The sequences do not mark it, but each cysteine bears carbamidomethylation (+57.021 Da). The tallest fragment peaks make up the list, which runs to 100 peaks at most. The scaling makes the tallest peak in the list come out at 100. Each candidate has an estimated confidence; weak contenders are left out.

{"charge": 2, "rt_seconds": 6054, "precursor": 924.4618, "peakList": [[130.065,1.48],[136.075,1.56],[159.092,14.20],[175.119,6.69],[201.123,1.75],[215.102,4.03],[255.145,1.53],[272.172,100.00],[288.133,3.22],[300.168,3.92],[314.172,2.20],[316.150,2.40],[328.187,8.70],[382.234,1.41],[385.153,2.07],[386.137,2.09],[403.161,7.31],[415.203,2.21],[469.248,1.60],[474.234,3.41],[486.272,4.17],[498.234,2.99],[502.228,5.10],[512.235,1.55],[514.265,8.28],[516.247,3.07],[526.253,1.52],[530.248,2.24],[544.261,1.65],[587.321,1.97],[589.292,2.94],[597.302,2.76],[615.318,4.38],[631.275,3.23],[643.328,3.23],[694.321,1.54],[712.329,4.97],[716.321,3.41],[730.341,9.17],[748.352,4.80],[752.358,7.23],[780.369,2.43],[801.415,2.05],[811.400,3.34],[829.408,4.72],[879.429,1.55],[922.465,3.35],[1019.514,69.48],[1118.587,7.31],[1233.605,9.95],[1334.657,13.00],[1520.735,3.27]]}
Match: VDIWTDVPGIYTTDPR - 0.99
Modified residues: none
Elemental formula: C84H126N20O27
Mass error: -0.6 ppm
Explained intensity: 88%
Source protein: Lysine-sensitive aspartokinase 3 (lysC, P08660)
Position in protein: 217-232
Protein's organism: Escherichia coli
Measured neutral mass: 1846.909 Da
Peaks accounted for: y1 at 175.119, y2 at 272.172, y5 at 589.292, y6 at 752.358, y8 at 922.465, y9 at 1019.514, y10 at 1118.587, y11 at 1233.605, y12 at 1334.657, y13 at 1520.735, b2 at 215.102, b3 at 328.187, b4 at 514.265, b5 at 615.318, b6 at 730.341, b7 at 829.408, y2-NH3 at 255.145, b5-H2O at 597.302, b6-H2O at 712.329, b7-H2O at 811.400, a4 at 486.272, a5 at 587.321, a7 at 801.415, int. WT at 288.133, int. IW at 300.168, int. TDV at 316.150, int. WTD-H2O at 385.153, int. WTD at 403.161, int. WTDV at 502.228, int. DIWT at 516.247, Y immonium at 136.075, W immonium at 159.092

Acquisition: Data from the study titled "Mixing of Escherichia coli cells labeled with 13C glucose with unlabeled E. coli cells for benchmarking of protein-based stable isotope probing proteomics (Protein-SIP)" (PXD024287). The sample was sourced from Escherichia coli. The sample: strain: K-12; material: cell pellet; medium: M9 minimal medium with glucose. The digesting enzyme was trypsin. MS instrument: Q Exactive Plus | fragmentation: HCD.